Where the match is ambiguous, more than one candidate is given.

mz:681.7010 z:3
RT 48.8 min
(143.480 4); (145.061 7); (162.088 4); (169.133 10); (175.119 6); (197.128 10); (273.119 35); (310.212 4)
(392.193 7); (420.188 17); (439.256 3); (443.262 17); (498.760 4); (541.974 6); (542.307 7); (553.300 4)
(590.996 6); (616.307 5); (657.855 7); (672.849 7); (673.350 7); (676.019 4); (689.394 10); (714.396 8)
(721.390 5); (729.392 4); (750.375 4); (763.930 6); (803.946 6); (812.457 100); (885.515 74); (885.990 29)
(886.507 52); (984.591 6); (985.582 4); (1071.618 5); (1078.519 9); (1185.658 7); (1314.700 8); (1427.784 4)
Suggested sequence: SGQFPVIENSVPVGETKVR (99%)
Modifications: none; Mass error: +0.7 ppm; Matched intensity: 78%; Bond coverage: 12 of 18; Organism: Caenorhabditis elegans; Precursor neutral mass: 2042.081 Da; Order not fixed by the main ion series: S1-G2, P12-V13, G14-V18
Marked peaks: 145.061 (b2) | 169.133 (internal-PV-CO) | 175.119 (y1) | 197.128 (internal-PV) | 273.119 (b3) | 310.212 (internal-PVI) | 392.193 (a4) | 420.188 (b4) | 439.256 (internal-PVIE) | 443.262 (y8++) | 553.300 (internal-PVIEN) | 590.996 (y16+++) | 616.307 (b6) | 657.855 (y12++) | 676.019 (precursor-NH3+++) | 689.394 (y6) | 714.396 (y13++) | 729.392 (b7) | 763.930 (y14++) | 803.946 (y15-NH3++) | 812.457 (y15++) | 885.515 (y8) | 885.990 (y16++) | 984.591 (y9) | 1071.618 (y10) | 1185.658 (y11) | 1314.700 (y12) | 1427.784 (y13)

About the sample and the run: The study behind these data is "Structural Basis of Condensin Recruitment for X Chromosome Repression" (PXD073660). This one is from Caenorhabditis elegans. Sample details: treatment: BS3 cross-linking; dose: 0.5 mM BS3; extract: in-gel trypsin digest of cross-linked bands. Peptides were generated by digestion with trypsin. Spectrometer: Orbitrap Ascend.